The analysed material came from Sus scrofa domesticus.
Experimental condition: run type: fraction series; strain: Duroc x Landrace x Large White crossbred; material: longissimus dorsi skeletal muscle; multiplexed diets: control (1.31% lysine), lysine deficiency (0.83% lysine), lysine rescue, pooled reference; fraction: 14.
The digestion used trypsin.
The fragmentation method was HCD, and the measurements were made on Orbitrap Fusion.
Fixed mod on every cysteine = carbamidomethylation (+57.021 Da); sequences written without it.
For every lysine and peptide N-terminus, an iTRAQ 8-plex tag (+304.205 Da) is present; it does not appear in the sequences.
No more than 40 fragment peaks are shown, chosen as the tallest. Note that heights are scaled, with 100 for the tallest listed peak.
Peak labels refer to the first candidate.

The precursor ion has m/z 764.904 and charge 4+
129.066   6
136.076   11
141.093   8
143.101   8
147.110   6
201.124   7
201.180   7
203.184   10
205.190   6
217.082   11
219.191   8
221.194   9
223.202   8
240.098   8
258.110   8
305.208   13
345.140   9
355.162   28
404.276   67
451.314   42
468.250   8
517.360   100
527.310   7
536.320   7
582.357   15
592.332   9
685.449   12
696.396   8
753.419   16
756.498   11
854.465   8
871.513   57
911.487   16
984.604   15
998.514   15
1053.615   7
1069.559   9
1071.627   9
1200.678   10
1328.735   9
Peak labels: 451.314 (y1 +K) | 582.357 (y2 +M) | 696.396 (y3 +N) | 753.419 (y4 +G) | 854.465 (y5 +T) | 911.487 (y6 +G) | 998.514 (y7 +S) | 1069.559 (y8 +A) | 404.276 (b1 +V) | 517.360 (b2 +I) | 685.449 (b4 +PA) | 756.498 (b5 +A) | 871.513 (b6 +D) | 984.604 (b7 +L) | 1071.627 (b8 +S) | 1200.678 (b9 +E) | 1328.735 (b10 +Q) | 1053.615 (b8-H2O) | 129.066 (internal AG) | 201.124 (internal LS) | 217.082 (internal SE) | 345.140 (internal SEQ) | 355.162 (internal PAAD) | 305.208 (tag ion)
Candidate peptides:
1. VIPAADLSEQISTAGTEASGTGNMK	very high
Bond coverage: 17 of 24; Observed mass: 3055.587 Da; Residues whose order the peaks leave open: P3-A4, I11-E17